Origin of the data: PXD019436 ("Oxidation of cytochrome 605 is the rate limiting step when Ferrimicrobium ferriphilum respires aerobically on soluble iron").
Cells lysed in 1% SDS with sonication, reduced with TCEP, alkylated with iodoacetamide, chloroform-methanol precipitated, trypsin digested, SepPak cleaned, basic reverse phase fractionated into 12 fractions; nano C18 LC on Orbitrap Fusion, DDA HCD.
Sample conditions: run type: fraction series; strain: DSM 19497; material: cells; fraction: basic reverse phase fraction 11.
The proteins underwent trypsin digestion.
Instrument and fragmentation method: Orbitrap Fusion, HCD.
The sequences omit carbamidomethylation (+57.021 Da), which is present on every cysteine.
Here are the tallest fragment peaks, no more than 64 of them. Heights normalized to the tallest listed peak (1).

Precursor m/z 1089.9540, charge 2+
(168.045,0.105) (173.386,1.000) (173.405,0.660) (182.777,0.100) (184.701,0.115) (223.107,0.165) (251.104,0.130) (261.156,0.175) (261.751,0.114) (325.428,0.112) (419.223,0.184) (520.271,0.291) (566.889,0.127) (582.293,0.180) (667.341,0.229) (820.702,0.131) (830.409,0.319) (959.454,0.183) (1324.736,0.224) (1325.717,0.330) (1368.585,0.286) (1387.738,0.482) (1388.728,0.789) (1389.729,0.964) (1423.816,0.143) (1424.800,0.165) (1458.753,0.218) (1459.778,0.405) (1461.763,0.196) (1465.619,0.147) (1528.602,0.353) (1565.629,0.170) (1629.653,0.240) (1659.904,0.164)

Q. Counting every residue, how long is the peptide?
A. The peptide is 19 residues long.

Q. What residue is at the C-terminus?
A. Lysine (K).

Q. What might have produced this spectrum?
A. SYEGLTCDFM[Oxidation]EYFTSAGGK, probability 99%

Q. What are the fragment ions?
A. 1528.602 = y13+, 830.409 = y8+, 520.271 = y6+, 1368.585 = y12+, 1629.653 = y14+, 667.341 = y7+, 419.223 = y5+, 959.454 = y9+, 261.156 = y3+, 223.107 = a2+, 251.104 = b2+

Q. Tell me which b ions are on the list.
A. b2.

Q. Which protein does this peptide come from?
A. Putative ABC transporter-binding protein (FEAC_27220, A0A0D8FQH5), residues 212 to 230.

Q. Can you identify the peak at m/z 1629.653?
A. The identity of the m/z 1629.653 peak is y14+: the last 14 residues (TCDFMEYFTSAGGK), charge 1+.

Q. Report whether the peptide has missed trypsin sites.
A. Zero.